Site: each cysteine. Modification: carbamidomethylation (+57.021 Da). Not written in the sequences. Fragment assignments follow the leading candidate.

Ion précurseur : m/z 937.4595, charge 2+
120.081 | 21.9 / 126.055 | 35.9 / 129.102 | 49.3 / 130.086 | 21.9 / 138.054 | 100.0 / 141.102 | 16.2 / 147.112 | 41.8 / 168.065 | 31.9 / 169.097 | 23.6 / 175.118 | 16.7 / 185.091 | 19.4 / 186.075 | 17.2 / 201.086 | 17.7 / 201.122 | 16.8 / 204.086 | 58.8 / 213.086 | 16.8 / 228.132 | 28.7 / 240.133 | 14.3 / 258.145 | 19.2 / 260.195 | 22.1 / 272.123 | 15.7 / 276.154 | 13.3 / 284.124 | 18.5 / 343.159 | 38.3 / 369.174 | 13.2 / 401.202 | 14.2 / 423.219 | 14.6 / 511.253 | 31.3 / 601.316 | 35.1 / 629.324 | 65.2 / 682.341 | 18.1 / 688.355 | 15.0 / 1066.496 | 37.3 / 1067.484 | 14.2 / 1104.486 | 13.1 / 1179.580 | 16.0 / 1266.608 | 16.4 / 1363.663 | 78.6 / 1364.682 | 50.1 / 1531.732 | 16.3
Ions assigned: 147.11 = y1 | 260.20 = y2 | 601.32 = y5 | 688.36 = y6 | 1066.50 = y10 | 1179.58 = y11 | 1266.61 = y12 | 1363.66 = y13 | 682.34 = y13++ | 1531.73 = y15 | 228.13 = b3 | 343.16 = b4 | 511.25 = b6 | 129.10 = y1-H2O | 130.09 = y1-NH3 | 240.13 = int(SLG-H2O) | 258.15 = int(SLG) | 272.12 = int(GVD) | 284.12 = int(DPA) | 369.17 = int(GVDP) | 120.08 = Imm-F
Top candidate: AGVDPAPSLGSFSSPEDIK
Confidence: very strong, 99%
Calculated monoisotopic mass: 1872.9105 Da | Mass error: -3.2 ppm | Bonds covered: 10 of 18 | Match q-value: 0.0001 | Protein's organism: Mus musculus | Observed mass: 1872.904 Da | Stretches of unproven order: A1-V3, P5-A6, G10-S13, P15-D17

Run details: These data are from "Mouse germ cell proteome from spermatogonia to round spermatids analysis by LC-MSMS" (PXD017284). Species of origin: Mus musculus. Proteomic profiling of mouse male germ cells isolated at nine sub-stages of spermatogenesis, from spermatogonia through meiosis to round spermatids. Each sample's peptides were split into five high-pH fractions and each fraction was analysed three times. Sample details: material: male germ cells; fraction: fraction 1. Proteins were subjected to digestion with trypsin. Instrument = Q Exactive HF; fragmentation = HCD.